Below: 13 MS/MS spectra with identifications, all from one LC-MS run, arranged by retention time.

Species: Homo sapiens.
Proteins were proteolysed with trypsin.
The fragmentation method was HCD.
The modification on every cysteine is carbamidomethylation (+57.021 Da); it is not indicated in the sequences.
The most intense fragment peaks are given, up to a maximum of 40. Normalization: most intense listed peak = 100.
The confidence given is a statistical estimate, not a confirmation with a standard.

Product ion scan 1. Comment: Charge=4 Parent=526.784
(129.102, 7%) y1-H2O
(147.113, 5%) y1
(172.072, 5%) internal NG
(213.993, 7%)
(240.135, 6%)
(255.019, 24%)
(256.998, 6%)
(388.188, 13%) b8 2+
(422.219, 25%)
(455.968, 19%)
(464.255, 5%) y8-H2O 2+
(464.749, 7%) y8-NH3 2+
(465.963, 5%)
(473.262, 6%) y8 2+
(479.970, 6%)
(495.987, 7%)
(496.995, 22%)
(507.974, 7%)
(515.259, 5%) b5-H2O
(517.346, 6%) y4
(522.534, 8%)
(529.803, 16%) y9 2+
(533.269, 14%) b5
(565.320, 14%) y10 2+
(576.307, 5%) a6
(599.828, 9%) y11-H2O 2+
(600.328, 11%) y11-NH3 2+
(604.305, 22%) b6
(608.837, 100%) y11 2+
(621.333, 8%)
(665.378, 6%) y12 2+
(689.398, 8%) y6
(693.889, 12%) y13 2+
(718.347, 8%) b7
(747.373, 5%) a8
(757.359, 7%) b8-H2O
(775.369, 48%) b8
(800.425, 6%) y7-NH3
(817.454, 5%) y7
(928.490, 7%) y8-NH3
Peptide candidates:
1. TRSTSANGISAIQQGDKNKK 99%
Matched intensity: 71%; Bond coverage: 12 of 19; Protein: Fanconi anemia group M protein (FANCM, Q8IYD8); Organism: Homo sapiens

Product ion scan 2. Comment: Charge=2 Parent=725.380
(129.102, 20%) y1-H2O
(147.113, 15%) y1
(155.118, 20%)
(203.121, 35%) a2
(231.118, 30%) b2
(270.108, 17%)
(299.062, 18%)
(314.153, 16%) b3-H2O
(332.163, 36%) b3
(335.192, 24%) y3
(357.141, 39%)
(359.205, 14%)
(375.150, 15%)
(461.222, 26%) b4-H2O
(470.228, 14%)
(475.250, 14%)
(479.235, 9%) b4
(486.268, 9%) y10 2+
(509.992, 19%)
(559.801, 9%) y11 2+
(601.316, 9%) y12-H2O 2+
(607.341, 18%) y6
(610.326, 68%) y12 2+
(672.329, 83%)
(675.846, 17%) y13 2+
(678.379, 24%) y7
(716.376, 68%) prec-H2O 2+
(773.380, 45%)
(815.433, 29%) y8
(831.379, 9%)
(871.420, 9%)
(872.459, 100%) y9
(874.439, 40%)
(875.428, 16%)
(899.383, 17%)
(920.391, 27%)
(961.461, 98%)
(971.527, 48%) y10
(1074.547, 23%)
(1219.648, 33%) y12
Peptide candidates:
1. VMTFVGHASGKSTK 99%
Matched intensity: 54%; Bond coverage: 10 of 13; Protein: Fanconi anemia group M protein (FANCM, Q8IYD8); Organism: Homo sapiens

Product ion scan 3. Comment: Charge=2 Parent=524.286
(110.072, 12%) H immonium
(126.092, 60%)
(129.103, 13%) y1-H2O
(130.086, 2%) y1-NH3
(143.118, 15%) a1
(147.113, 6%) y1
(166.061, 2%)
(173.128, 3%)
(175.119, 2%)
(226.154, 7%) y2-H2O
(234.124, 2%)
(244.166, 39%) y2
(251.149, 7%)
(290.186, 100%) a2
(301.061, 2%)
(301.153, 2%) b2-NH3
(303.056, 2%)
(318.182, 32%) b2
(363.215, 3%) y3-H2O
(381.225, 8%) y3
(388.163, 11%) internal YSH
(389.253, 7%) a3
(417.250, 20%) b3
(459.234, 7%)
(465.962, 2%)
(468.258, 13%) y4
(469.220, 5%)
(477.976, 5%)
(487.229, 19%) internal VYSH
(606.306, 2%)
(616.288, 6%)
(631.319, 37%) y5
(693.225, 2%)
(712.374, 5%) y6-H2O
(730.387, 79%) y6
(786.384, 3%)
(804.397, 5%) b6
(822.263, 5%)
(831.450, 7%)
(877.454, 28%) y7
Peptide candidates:
1. (ac)-KFVYSHPK 95%
2. K(ac)FVYSHPK 5%
Positional isomers that this scan does not fully resolve.
Matched intensity: 78%; Bond coverage: 7 of 7; Protein: Fanconi anemia group M protein (FANCM, Q8IYD8); Organism: Homo sapiens

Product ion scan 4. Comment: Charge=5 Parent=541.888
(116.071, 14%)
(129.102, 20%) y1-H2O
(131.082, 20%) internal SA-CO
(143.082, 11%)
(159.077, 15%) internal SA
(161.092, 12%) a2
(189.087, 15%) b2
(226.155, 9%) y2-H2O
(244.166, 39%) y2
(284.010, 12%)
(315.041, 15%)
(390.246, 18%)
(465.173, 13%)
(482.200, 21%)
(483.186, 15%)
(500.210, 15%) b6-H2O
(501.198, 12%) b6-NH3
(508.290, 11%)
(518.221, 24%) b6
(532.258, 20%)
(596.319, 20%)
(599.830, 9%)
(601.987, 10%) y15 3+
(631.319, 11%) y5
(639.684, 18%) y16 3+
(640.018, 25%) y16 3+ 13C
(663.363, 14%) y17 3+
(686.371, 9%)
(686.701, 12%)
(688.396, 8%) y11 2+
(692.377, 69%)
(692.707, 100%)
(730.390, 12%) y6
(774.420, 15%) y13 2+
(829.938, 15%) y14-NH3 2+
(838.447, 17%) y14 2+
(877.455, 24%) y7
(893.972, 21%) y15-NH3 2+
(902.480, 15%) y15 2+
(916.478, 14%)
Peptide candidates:
1. STSANGISAIQQGDKNKKFVYSHPK 99%
Matched intensity: 50%; Bond coverage: 12 of 24; Protein: Fanconi anemia group M protein (FANCM, Q8IYD8); Organism: Homo sapiens

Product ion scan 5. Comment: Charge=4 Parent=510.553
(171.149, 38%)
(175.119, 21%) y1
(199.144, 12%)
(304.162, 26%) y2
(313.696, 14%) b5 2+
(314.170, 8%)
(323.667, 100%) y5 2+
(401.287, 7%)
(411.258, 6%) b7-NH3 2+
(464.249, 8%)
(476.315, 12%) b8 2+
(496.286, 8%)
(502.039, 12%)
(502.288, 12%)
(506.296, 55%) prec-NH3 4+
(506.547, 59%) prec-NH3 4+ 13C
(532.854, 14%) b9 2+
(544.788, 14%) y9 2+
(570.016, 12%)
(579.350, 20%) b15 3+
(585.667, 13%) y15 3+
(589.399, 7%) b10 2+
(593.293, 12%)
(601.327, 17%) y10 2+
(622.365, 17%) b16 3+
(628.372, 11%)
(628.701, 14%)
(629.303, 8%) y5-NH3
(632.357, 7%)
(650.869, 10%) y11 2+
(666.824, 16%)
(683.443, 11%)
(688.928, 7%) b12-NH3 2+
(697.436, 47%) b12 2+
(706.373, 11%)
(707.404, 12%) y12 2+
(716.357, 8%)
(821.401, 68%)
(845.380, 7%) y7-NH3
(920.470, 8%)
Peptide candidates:
1. KRQGRIVIILSEGREER 99%
Matched intensity: 63%; Bond coverage: 10 of 16; Protein: Fanconi anemia group M protein (FANCM, Q8IYD8); Organism: Homo sapiens

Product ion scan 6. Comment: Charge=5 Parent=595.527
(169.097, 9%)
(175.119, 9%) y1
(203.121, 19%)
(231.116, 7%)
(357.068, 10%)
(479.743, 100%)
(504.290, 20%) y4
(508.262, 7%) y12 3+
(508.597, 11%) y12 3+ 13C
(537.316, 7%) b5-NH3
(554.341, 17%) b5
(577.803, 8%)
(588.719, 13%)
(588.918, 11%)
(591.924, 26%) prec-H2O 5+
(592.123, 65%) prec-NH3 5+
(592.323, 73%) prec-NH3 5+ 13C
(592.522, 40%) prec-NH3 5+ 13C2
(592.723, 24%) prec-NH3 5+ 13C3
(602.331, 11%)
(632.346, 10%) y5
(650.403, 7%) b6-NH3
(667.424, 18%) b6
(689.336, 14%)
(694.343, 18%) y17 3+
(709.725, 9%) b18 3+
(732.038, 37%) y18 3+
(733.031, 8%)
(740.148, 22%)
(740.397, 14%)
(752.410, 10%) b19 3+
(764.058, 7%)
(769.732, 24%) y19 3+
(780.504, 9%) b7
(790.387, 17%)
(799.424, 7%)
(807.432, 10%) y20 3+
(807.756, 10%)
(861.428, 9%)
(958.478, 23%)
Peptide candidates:
1. QGRIVIILSEGREERIYNQSQSNKR 90%
Matched intensity: 58%; Bond coverage: 10 of 24; Protein: Fanconi anemia group M protein (FANCM, Q8IYD8); Organism: Homo sapiens

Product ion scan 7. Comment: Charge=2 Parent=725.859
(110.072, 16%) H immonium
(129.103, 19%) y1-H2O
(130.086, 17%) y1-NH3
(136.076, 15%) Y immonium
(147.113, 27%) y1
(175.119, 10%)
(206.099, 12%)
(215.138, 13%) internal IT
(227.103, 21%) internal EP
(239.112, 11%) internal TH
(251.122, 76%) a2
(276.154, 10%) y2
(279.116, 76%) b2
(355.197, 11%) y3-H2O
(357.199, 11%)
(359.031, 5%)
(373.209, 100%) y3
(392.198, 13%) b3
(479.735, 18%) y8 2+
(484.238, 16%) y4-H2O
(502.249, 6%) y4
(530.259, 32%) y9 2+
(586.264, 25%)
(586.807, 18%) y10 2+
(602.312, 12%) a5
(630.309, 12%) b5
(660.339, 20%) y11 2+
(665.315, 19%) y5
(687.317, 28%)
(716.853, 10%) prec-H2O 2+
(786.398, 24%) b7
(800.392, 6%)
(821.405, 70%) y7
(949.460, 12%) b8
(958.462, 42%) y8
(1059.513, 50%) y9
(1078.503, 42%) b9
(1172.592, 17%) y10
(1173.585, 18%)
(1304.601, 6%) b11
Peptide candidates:
1. MFITHGVYEPEK 99%
Matched intensity: 88%; Bond coverage: 10 of 11; Protein: Fanconi anemia group M protein (FANCM, Q8IYD8); Organism: Homo sapiens

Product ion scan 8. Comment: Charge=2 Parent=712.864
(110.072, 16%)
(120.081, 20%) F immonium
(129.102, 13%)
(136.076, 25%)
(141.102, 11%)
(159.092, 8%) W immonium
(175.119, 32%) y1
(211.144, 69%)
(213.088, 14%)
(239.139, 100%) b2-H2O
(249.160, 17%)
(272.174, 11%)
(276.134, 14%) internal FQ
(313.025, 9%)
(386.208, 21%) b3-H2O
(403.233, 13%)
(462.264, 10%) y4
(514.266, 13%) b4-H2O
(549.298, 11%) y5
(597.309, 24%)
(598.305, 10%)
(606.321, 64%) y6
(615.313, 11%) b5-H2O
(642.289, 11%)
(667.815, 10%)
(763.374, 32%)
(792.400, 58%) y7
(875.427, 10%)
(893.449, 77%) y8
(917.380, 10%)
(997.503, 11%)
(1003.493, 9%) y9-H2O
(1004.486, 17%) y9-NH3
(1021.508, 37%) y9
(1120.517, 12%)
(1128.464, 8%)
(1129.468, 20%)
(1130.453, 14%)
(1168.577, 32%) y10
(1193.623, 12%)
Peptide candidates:
1. (ac)-TLFQTWGSSISR 99%
Matched intensity: 58%; Bond coverage: 8 of 11; Protein: Fanconi anemia group M protein (FANCM, Q8IYD8); Organism: Homo sapiens

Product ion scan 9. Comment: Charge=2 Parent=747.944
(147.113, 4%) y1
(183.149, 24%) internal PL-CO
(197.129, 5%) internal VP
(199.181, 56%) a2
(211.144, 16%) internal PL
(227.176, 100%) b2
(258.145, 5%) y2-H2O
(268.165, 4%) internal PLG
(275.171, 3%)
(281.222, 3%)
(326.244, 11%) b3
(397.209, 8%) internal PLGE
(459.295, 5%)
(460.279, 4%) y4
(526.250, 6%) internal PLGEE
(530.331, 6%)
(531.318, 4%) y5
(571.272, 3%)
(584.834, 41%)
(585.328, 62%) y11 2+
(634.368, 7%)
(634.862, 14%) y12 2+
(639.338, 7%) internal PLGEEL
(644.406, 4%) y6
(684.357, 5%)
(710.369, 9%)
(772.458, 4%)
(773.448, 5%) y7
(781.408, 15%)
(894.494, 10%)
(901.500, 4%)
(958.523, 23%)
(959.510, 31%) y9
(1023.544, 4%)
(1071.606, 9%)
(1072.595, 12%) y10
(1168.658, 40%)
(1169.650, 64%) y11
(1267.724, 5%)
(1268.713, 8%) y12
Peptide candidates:
1. LIVPLGEELAAIQ(deam)K 98%
Matched intensity: 70%; Bond coverage: 9 of 13; Protein: Fanconi anemia group M protein (FANCM, Q8IYD8); Organism: Homo sapiens

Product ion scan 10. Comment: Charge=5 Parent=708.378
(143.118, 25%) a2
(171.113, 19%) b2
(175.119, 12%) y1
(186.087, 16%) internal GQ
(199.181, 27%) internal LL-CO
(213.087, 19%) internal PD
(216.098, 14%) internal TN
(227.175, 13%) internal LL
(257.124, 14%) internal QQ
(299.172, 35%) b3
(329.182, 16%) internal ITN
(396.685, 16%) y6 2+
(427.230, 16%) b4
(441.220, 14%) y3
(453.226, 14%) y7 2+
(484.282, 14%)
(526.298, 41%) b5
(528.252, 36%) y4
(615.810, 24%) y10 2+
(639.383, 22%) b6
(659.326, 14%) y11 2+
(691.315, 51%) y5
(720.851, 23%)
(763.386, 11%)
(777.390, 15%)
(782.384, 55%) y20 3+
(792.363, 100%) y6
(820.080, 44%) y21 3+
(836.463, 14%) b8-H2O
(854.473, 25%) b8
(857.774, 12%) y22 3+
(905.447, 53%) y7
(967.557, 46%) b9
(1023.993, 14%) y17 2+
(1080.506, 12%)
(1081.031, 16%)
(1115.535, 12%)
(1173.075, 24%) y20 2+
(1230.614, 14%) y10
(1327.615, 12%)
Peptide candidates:
1. AVQQVITNLLIGQIELRSEDSPDILTYSHER 99%
Matched intensity: 88%; Bond coverage: 18 of 30; Protein: Fanconi anemia group M protein (FANCM, Q8IYD8); Organism: Homo sapiens

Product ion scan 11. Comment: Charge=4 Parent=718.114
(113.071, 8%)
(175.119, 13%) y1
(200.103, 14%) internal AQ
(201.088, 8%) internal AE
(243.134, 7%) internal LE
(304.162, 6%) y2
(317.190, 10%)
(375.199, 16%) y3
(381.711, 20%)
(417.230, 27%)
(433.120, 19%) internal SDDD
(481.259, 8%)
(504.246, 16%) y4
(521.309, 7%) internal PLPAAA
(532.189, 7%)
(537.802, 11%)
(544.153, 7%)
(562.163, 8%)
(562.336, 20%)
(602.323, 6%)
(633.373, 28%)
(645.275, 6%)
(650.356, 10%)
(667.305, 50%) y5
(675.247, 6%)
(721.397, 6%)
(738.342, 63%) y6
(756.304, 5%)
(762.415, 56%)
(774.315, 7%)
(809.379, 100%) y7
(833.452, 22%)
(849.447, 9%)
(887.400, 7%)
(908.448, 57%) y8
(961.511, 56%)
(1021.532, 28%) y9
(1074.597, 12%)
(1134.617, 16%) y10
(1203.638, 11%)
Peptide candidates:
1. (ac)-APLPAAAEAQLESDDDVLLVAAYEAER 90%
Matched intensity: 53%; Bond coverage: 10 of 26; Protein: Fanconi anemia group M protein (FANCM, Q8IYD8); Organism: Homo sapiens

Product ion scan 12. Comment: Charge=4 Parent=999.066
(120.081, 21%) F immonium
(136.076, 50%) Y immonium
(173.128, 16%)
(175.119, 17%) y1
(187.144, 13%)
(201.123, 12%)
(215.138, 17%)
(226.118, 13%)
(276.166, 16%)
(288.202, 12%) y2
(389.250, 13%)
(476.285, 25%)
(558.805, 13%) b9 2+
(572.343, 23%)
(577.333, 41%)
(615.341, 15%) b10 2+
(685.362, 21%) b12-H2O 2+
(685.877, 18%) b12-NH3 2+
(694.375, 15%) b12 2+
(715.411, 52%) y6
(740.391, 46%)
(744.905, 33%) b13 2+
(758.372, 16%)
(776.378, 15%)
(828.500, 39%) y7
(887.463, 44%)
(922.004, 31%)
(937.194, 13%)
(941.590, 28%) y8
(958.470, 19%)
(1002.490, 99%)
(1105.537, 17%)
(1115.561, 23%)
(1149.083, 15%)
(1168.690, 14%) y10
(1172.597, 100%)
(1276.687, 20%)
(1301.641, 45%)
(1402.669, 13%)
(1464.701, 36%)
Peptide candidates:
1. YTNHFRILALSATPGSDIKAVQQVITNLLIGQIELR 90%
Matched intensity: 32%; Bond coverage: 10 of 35; Protein: Fanconi anemia group M protein (FANCM, Q8IYD8); Organism: Homo sapiens
Likely also present: TLSSSTQASIEIDSLYEGIDFYTSITR/3 at m/z 999.83, with 215.138 b2, 276.166 y2, 389.250 y3, 476.285 y4, 577.333 y5, 740.391 y6, 776.378 b8, 887.463 y7, 1002.490 y8, 1105.537 b11, 1172.597 y10, 1301.641 y11, 1464.701 y12

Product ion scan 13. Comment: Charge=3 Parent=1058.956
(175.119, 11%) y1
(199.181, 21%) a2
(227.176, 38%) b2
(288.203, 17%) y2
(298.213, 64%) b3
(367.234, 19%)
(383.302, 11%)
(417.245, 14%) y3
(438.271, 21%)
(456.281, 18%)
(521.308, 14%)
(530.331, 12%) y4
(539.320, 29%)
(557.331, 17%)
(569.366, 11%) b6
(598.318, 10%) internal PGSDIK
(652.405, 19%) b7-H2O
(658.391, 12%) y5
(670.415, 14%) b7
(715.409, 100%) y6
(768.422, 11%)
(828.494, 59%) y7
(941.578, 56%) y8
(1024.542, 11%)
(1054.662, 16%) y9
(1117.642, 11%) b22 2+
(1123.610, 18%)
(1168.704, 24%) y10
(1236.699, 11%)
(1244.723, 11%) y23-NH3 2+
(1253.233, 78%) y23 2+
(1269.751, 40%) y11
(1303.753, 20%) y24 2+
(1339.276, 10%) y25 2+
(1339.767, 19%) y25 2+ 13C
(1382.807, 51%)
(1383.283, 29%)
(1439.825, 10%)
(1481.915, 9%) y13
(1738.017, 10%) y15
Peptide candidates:
1. ILALSATPGSDIKAVQQVITNLLIGQIELR 99%
Matched intensity: 72%; Bond coverage: 18 of 29; Protein: Fanconi anemia group M protein (FANCM, Q8IYD8); Organism: Homo sapiens